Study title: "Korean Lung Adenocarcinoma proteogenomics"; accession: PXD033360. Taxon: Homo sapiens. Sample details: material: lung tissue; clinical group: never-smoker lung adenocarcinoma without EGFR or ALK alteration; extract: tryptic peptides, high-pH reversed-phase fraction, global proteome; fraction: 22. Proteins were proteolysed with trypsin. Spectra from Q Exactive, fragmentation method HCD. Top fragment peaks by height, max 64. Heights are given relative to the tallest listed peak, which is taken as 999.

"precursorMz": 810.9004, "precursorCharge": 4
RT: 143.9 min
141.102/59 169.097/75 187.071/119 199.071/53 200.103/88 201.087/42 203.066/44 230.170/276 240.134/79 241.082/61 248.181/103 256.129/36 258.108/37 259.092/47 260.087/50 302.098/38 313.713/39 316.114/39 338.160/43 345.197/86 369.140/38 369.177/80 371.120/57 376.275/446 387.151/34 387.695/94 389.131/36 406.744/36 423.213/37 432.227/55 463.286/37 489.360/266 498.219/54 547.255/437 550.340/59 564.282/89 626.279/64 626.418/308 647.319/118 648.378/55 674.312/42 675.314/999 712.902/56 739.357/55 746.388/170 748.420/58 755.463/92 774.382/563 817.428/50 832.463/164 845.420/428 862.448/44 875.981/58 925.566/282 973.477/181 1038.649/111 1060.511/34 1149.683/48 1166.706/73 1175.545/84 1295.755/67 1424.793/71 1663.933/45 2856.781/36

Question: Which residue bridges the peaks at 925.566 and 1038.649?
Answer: That is a gap of 113.083, so it matches leucine or isoleucine (L/I) (residue mass 113.084).

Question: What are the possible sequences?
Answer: (tmt)-DSDQVAQSDGEESPAAEEQLLGEHIK(tmt)
Estimated confidence: 99%

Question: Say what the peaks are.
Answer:
internal-PA-CO 141.102
internal-PA 169.097
internal-GE 187.071
internal-AQ 200.103
internal-AE 201.087
internal-SD 203.066
tag ion 230.170
internal-PAA 240.134
internal-EE-H2O 241.082
internal-SPA 256.129
internal-EQ 258.108
internal-EE 259.092
internal-SDG 260.087
internal-DGE 302.098
y3++ 313.713
internal-GEE 316.114
b1 345.197
internal-EEQ-H2O 369.140
internal-PAAE 369.177
y1 376.275
internal-EEQ 387.151
internal-SDGE 389.131
y5++ 406.744
b2 432.227
y6++ 463.286
y2 489.360
internal-PAAEE 498.219
b3 547.255
internal-PAAEEQ 626.279
y3 626.418
a4 647.319
y9++ 648.378
b4 675.314
y10++ 712.902
a5 746.388
y11++ 748.420
y4 755.463
b5 774.382
a6 817.428
y13++ 832.463
b6 845.420
y14++ 875.981
y6 925.566
b7 973.477
y7 1038.649
b8 1060.511
y8-NH3 1149.683
y8 1166.706
b9 1175.545
y9 1295.755
y10 1424.793
y13 1663.933

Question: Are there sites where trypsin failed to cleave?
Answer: The peptide contains none.

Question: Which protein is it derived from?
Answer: Protein transport protein Sec31A (SEC31A, O94979), residues 520 to 545.